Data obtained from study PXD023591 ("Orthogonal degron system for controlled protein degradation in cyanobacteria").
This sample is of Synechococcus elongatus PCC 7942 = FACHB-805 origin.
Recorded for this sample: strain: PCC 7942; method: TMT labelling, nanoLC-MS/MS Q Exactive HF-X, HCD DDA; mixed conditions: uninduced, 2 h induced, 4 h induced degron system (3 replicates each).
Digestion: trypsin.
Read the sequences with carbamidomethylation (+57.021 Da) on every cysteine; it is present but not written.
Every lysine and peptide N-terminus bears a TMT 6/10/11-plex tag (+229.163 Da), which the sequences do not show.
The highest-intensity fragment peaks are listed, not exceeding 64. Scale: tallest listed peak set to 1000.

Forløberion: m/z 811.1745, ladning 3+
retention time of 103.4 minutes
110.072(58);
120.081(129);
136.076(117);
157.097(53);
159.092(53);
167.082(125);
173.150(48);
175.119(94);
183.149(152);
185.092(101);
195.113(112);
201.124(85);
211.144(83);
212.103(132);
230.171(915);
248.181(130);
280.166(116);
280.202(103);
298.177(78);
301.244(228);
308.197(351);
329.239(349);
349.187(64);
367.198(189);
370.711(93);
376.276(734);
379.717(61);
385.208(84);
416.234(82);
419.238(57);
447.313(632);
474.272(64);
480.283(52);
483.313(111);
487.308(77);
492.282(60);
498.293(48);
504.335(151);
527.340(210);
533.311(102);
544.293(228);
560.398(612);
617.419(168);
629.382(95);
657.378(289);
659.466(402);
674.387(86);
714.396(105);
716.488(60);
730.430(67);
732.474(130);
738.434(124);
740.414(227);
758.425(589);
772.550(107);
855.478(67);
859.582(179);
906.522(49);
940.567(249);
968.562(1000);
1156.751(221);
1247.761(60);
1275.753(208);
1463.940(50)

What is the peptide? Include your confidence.
GEQLTPLPPLPSLSLVLAK - 99%

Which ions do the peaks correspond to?
ion	m/z
b7	968.562
tag ion	230.171
y1	376.276
y2	447.313
y3	560.398
b5	758.425
y4	659.466
internal PLP	308.197
b4	657.378
a7	940.567
b3	544.293
b5-H2O	740.414
y9	1156.751
b10	1275.753
y6	859.582
internal PL-CO	183.149
y12++	732.474
internal PS-H2O	167.082
internal LPS-H2O	280.166
internal PP	195.113
y5	772.550
internal PS	185.092
a4	629.382
internal SL	201.124
internal PSLS	385.208
internal PL	211.144
b2	416.234
internal LPS	298.177
b6	855.478
a5	730.430
internal PPLPS	492.282
a10	1247.761
internal PS-CO	157.097
y12	1463.940
internal PSLSL	498.293